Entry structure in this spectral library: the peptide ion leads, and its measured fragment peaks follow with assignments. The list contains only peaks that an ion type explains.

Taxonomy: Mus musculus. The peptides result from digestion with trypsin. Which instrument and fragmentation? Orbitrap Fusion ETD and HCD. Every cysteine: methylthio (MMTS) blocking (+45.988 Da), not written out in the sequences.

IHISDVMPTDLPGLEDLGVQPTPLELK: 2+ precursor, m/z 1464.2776
223.16=128 <a2>; 251.15=645 <b2>; 260.20=66 <y2>; 314.14=69 <internal-PTD>; 340.19=200 <internal-PLE>
364.23=503 <b3>; 389.24=79 <y3>; 451.27=75 <b4>; 524.28=71 <internal-PTDLP>; 538.29=73 <internal-PTPLE>
548.29=106 <b5-H2O>; 566.30=459 <b5>; 599.38=554 <y5>; 637.37=174 <a6>; 647.36=100 <b6-H2O>
665.36=1000 <b6>; 768.41=135 <a7>; 778.40=65 <b7-H2O>; 779.46=68 <y7-H2O>; 796.40=990 <b7>
797.47=635 <y7>; 893.45=83 <b8>; 907.53=152 <y8-H2O>; 908.51=331 <y8-NH3>; 925.54=126 <y8>
994.51=69 <b9>; 1081.63=139 <y10>; 1109.53=398 <b10>; 1194.70=213 <y11>; 1222.62=488 <b11>
1309.76=90 <y12>; 1455.78=92 <p-NH3^2+>; 1705.94=446 <y16>; 1819.02=124 <y17>
Reliability: 99%

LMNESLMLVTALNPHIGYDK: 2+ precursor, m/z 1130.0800
129.10=86 <y1-H2O>; 147.11=86 <y1>; 217.14=127 <a2>; 235.12=99 <internal-PH>; 244.09=191 <internal-NE>
245.13=136 <b2>; 313.12=148 <internal-NES-H2O>; 331.13=78 <internal-NES>; 359.18=131 <b3>; 375.13=105 <internal-MNE>
482.23=359 <y4>; 488.22=120 <b4>; 557.24=89 <b5-H2O>; 558.23=90 <b5-NH3>; 575.25=154 <b5>
595.31=231 <y5>; 660.34=80 <a6>; 670.33=174 <b6-H2O>; 683.32=112 <internal-PHIGYD>; 688.33=224 <b6>
732.37=244 <y6>; 802.36=156 <b7-NH3>; 811.42=89 <y7-H2O>; 819.38=198 <b7>; 829.42=1000 <y7>
914.45=81 <b8-H2O>; 915.44=92 <b8-NH3>; 926.44=77 <y8-NH3>; 932.46=118 <b8>; 943.47=301 <y8>
1031.52=82 <b9>; 1056.55=275 <y9>; 1127.59=324 <y10>; 1211.60=77 <y11-NH3>; 1228.63=938 <y11>
1327.70=643 <y12>; 1440.78=465 <y13>; 1571.83=389 <y14>; 1771.93=104 <y16>
Reliability: 99%

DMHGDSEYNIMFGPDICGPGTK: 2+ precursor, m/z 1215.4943
129.10=89 <y1-H2O>; 310.11=96 <internal-HGD>; 366.12=186 <b3-H2O>; 384.13=463 <b3>; 402.24=412 <y4>
441.16=155 <b4>; 459.26=479 <y5>; 556.18=321 <b5>; 608.25=606 <y6>; 643.21=174 <b6>
721.34=417 <y7>; 754.25=227 <b7-H2O>; 772.26=407 <b7>; 907.33=107 <a8>; 933.42=414 <y9>
935.32=326 <b8>; 972.43=105 <y10-H2O>; 990.44=1000 <y10>; 1049.36=643 <b9>; 1092.46=278 <y20^2+>
1134.45=162 <a10>; 1137.51=647 <y11>; 1144.44=76 <b10-H2O>; 1145.43=76 <b10-NH3>; 1162.45=603 <b10>
1268.55=755 <y12>; 1293.49=341 <b11>; 1381.64=201 <y13>; 1440.56=228 <b12>; 1495.68=204 <y14>
1497.59=110 <b13>; 1658.73=152 <y15>; 1709.66=98 <b15>; 1874.81=93 <y17>
Reliability: 99%